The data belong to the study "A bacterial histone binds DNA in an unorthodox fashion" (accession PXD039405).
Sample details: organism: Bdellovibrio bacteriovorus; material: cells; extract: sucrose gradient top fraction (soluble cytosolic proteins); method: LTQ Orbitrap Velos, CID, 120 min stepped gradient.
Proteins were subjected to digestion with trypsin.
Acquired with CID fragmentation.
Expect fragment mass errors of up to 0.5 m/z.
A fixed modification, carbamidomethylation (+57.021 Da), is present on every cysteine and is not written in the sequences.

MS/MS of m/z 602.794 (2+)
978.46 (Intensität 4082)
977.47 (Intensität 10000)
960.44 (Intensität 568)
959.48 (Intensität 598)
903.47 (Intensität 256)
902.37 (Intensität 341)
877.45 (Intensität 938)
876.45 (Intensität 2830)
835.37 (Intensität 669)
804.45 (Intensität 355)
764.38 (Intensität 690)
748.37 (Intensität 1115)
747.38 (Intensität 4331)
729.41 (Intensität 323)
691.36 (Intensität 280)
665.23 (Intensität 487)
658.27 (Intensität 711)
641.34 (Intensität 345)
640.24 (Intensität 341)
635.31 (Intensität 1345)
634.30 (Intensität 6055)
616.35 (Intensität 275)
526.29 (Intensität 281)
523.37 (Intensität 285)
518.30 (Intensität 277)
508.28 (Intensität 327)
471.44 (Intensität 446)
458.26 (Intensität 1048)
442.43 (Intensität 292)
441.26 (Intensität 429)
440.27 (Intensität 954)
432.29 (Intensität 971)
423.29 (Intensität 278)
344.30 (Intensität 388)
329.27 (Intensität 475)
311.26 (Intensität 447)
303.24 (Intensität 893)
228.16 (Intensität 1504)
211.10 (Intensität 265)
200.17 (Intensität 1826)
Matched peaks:
303.24	y2 +QR
432.29	y3 +E
634.30	y5 +SD
747.38	y6 +L
876.45	y7 +E
977.47	y8 +T
228.16	b2 +NI
329.27	b3 +T
458.26	b4 +E
658.27	b6 +LS
902.37	b8 +DE
616.35	y5-H2O
729.41	y6-H2O
959.48	y8-H2O
211.10	b2-NH3
311.26	b3-H2O
440.27	b4-H2O
641.34	b6-NH3
200.17	a2
635.31	y5 isotope
748.37	y6 isotope
877.45	y7 isotope
978.46	y8 isotope
Top hit: NITELSDEQR [99%]
Calculated monoisotopic mass: 1203.5731 Da
Intensity explained: 86%
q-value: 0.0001
From protein: Probable transcriptional regulatory protein Bd1964 (Bd1964, P62033)
Precursor neutral mass: 1203.573 Da
Order taken from the database: N1-I2, Q9-R10